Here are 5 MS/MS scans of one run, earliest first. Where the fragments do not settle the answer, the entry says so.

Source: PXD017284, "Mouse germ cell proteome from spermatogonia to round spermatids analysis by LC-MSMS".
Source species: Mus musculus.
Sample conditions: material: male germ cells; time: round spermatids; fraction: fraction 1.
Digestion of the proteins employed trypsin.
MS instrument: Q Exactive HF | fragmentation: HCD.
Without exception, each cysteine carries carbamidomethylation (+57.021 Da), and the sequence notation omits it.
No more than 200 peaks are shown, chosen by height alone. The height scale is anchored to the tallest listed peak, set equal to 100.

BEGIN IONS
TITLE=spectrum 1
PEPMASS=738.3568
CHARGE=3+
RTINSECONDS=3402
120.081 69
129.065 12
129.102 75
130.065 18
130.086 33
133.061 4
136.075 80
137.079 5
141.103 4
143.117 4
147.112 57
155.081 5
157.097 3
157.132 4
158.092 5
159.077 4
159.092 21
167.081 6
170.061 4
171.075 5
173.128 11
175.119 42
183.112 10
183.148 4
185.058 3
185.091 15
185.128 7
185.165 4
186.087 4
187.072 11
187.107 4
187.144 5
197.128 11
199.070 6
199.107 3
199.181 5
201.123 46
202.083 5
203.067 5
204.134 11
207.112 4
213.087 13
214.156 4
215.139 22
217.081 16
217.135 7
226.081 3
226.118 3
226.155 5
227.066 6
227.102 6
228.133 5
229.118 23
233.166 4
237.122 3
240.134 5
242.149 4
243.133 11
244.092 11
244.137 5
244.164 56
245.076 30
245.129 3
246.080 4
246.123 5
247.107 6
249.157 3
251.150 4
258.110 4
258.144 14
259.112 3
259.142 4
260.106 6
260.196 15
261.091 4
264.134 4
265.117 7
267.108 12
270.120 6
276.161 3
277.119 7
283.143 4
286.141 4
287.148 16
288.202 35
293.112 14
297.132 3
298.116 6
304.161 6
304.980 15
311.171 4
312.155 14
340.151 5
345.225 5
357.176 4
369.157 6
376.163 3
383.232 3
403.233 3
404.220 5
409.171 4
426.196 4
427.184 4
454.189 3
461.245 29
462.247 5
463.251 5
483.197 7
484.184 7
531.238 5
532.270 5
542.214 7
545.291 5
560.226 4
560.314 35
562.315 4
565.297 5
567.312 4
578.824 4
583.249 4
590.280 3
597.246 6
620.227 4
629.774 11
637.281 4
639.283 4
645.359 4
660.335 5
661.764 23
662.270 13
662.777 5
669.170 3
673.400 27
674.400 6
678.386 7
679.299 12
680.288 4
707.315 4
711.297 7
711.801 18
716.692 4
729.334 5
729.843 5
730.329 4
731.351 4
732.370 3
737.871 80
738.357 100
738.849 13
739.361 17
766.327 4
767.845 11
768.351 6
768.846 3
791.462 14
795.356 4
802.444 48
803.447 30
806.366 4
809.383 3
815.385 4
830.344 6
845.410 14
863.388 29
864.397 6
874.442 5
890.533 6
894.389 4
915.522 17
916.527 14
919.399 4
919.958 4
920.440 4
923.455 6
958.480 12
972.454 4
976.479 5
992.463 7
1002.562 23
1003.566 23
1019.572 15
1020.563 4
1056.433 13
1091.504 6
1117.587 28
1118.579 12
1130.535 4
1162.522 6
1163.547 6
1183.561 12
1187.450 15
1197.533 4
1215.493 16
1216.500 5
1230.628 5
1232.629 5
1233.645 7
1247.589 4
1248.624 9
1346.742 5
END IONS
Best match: TDM[Oxidation]EHLSPEHEVILSSMIK selected as M+1 - secure, 98%
Modifications: oxidation on M3
Monoisotopic mass: 2211.0552 Da
Species: Mus musculus
Fragment annotation: 129.102 (y1-H2O), 130.086 (y1-NH3), 147.112 (y1), 199.070 (b2-H2O), 217.081 (b2), 260.196 (y2), 461.245 (y4-NH3), 462.247 (y4-NH3 isotope), 565.297 (y5), 578.824 (y10++), 597.246 (b10++), 661.764 (b11++), 662.270 (b11++ isotope), 662.777 (b11++ 2nd isotope), 678.386 (y6), 679.299 (b6-CH4SO), 711.297 (b12++), 711.801 (b12++ isotope), 716.692 (precursor-CH4SO+++), 767.845 (b13++), 768.351 (b13++ isotope), 768.846 (b13++ 2nd isotope), 791.462 (y7), 815.385 (b14-H2O++), 830.344 (b7), 863.388 (b8-CH4SO), 864.397 (b8-CH4SO isotope), 890.533 (y8), 1002.562 (y9-NH3), 1003.566 (y9-NH3 isotope), 1019.572 (y9), 1056.433 (b9)

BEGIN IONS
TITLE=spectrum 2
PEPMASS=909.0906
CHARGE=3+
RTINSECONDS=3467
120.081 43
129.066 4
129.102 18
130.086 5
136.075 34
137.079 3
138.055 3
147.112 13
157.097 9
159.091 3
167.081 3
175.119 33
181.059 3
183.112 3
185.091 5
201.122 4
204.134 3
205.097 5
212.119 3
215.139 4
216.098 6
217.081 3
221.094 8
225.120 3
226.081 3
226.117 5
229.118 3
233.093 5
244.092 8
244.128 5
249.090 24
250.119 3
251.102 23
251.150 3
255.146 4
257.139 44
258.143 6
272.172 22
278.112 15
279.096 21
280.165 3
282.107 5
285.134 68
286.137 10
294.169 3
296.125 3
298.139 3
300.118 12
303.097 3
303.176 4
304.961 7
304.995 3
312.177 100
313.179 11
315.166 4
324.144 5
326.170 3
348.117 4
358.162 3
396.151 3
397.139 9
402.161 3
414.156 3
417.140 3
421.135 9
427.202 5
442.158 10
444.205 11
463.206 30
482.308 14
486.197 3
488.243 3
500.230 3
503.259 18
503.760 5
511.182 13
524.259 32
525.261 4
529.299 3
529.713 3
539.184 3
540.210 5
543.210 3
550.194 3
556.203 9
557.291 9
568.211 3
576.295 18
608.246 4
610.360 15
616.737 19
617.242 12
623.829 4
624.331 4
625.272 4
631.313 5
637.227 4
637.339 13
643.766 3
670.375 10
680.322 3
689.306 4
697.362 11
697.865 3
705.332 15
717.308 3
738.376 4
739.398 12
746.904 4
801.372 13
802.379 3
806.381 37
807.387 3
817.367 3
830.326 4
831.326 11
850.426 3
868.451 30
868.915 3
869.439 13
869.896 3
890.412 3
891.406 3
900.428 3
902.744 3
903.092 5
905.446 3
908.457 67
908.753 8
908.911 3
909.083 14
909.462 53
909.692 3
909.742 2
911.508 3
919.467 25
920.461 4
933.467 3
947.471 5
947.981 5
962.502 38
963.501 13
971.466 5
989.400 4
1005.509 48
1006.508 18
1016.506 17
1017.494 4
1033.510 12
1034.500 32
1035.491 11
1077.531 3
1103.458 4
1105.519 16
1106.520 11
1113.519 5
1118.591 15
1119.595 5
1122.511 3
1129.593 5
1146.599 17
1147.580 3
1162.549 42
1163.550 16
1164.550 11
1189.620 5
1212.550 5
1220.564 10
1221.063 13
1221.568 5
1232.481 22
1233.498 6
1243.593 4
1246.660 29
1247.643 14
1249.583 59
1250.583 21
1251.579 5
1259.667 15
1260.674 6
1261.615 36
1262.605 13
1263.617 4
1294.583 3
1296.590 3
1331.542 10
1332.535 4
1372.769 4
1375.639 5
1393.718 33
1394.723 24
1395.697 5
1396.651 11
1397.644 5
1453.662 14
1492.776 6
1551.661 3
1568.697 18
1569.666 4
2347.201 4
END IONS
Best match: HFSQSEDTGNEVFGALHEEQPLPR selected as M+1 - secure, 99%
Modifications: none
Monoisotopic mass: 2723.2576 Da
Species: Mus musculus
Fragment annotation: 120.081 (imm. F), 175.119 (y1), 255.146 (y2-NH3), 257.139 (a2), 258.143 (a2 isotope), 272.172 (y2), 285.134 (b2), 286.137 (b2 isotope), 396.151 (HEE internal), 402.161 (TGNE internal), 482.308 (y4), 486.197 (b9-H2O++), 500.230 (b4), 503.259 (y8++), 503.760 (y8++ isotope), 543.210 (b10-H2O++), 610.360 (y5), 616.737 (b11++), 617.242 (b11++ isotope), 623.829 (y11++), 624.331 (y11++ isotope), 697.362 (y12++), 697.865 (y12++ isotope), 738.376 (y13-NH3++), 739.398 (y6), 746.904 (y13++), 831.326 (b7), 868.451 (y7), 902.744 (precursor-H2O+++), 903.092 (precursor-NH3+++), 908.753 (precursor+++), 909.083 (precursor+++ isotope), 947.471 (y17++), 947.981 (y17++ isotope), 989.400 (b9), 1005.509 (y8), 1006.508 (y8 isotope), 1118.591 (y9), 1119.595 (y9 isotope), 1189.620 (y10), 1220.564 (y22++), 1221.063 (y22++ isotope), 1221.568 (y22++ 2nd isotope), 1232.481 (b11), 1246.660 (y11), 1331.542 (b12), 1332.535 (b12 isotope), 1393.718 (y12), 1394.723 (y12 isotope), 1492.776 (y13)

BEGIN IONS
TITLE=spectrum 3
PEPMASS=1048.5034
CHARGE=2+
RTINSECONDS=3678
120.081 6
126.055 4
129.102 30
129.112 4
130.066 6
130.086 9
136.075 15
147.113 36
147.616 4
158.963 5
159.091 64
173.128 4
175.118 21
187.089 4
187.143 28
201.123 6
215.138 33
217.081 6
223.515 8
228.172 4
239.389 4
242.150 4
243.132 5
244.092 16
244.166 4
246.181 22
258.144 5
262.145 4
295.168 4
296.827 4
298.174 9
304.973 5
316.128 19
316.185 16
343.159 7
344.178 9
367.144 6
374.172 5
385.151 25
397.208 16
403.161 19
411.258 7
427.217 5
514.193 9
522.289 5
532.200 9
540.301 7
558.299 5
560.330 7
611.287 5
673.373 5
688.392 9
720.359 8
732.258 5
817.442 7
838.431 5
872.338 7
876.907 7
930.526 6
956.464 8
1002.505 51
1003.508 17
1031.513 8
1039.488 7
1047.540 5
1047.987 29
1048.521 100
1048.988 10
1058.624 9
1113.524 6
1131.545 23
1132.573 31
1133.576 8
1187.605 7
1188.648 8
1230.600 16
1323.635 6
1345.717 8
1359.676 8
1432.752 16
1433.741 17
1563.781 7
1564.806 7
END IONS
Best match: ESWEMSSAEKLEQSNIVK selected as M+1 - secure, 99%
Modifications: none
Monoisotopic mass: 2093.9939 Da
Species: Mus musculus
Fragment annotation: 129.102 (y1-H2O), 130.086 (y1-NH3), 147.113 (y1), 159.091 (imm. W), 217.081 (b2), 228.172 (y2-H2O), 246.181 (y2), 385.151 (b3-H2O), 403.161 (b3), 514.193 (b4-H2O), 532.200 (b4), 560.330 (y5), 673.373 (y12++), 688.392 (y6), 732.258 (b6-H2O), 817.442 (y7), 930.526 (y8), 1039.488 (precursor-NH3++), 1058.624 (y9), 1345.717 (y12), 1432.752 (y13), 1563.781 (y14)

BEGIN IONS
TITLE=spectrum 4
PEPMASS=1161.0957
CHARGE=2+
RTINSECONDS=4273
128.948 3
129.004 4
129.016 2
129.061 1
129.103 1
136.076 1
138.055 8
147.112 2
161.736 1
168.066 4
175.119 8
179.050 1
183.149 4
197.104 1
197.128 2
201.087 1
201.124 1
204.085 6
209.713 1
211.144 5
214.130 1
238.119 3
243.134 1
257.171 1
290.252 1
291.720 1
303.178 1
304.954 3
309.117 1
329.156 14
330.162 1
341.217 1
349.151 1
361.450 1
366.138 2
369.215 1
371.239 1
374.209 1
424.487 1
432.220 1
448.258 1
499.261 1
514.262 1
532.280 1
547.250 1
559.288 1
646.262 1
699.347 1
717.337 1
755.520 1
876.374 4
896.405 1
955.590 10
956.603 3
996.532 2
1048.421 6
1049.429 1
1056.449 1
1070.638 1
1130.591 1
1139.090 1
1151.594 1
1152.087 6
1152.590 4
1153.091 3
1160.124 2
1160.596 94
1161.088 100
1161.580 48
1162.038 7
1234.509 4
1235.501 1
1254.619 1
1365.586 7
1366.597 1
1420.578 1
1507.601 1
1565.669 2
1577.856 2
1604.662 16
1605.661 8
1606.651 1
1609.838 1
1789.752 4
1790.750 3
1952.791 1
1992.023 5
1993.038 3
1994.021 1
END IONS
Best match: GRDPTSESYKEDAELLLQIR selected as M+1 - uncertain, 60%; none of these - uncertain, 40%
Fragment annotation: 136.076 (imm. Y), 175.119 (y1), 197.104 (b2-NH3), 214.130 (b2), 329.156 (b3), 330.162 (b3 isotope), 755.520 (y6), 896.405 (b16++), 955.590 (y8), 996.532 (y17++), 1070.638 (y9), 1151.594 (precursor-H2O++), 1152.087 (precursor-NH3++), 1152.590 (precursor-NH3++ isotope), 1153.091 (precursor-NH3++ 2nd isotope), 1160.596 (precursor++), 1161.088 (precursor++ isotope), 1161.580 (precursor++ 2nd isotope), 1365.586 (b12), 1366.597 (b12 isotope), 1565.669 (b14), 1577.856 (y13), 1992.023 (y17), 1993.038 (y17 isotope)

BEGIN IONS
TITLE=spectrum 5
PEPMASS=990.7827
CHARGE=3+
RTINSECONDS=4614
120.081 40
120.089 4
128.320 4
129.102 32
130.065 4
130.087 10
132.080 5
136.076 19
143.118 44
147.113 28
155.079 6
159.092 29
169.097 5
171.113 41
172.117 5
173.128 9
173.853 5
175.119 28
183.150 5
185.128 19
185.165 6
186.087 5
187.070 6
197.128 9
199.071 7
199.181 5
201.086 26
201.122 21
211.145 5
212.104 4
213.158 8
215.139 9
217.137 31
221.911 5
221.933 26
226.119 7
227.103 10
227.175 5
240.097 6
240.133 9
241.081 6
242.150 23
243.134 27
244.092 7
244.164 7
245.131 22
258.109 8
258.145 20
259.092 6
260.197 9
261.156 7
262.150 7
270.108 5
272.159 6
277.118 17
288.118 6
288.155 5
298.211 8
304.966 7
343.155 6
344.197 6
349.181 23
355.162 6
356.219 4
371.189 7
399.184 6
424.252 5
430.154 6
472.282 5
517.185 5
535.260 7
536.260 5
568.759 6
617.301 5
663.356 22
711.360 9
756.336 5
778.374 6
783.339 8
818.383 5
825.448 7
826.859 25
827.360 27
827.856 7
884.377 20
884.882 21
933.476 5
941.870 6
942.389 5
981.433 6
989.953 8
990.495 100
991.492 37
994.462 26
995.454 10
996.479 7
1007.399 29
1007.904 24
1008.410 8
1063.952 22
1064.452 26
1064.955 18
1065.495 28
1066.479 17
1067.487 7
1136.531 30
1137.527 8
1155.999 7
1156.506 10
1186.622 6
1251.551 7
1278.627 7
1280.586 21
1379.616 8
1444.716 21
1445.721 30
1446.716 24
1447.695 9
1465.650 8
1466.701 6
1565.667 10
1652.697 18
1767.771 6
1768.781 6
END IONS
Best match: GLAESSLALLMDN[Deamidated]SGEQDAASEDKWSSR selected as M+2 - probable, 90%
Modifications: deamidation on N13
Monoisotopic mass: 2967.3404 Da
Species: Mus musculus
Fragment annotation: 143.118 (a2), 159.092 (imm. W), 171.113 (b2), 172.117 (b2 isotope), 175.119 (y1), 242.150 (b3), 258.109 (DAA internal), 262.150 (y2), 270.108 (AES-H2O internal), 272.159 (SLA internal), 288.118 (AES internal), 288.155 (SSL internal), 298.211 (LAL internal), 349.181 (y3), 371.189 (b4), 430.154 (GEQD internal), 535.260 (y4), 536.260 (y4 isotope), 568.759 (y10++), 663.356 (y5), 711.360 (b8-H2O), 778.374 (y6), 783.339 (y14++), 826.859 (y15++), 827.360 (y15++ isotope), 827.856 (y15++ 2nd isotope), 884.377 (y16++), 884.882 (y16++ isotope), 941.870 (y17++), 994.462 (y8), 1007.399 (y18++), 1007.904 (y18++ isotope), 1008.410 (y18++ 2nd isotope), 1063.952 (y19++), 1064.452 (y19++ isotope), 1064.955 (y19++ 2nd isotope), 1065.495 (y9), 1136.531 (y10), 1137.527 (y10 isotope), 1155.999 (y21++), 1156.506 (y21++ isotope), 1251.551 (y11), 1379.616 (y12), 1565.667 (y14), 1652.697 (y15), 1767.771 (y16), 1768.781 (y16 isotope)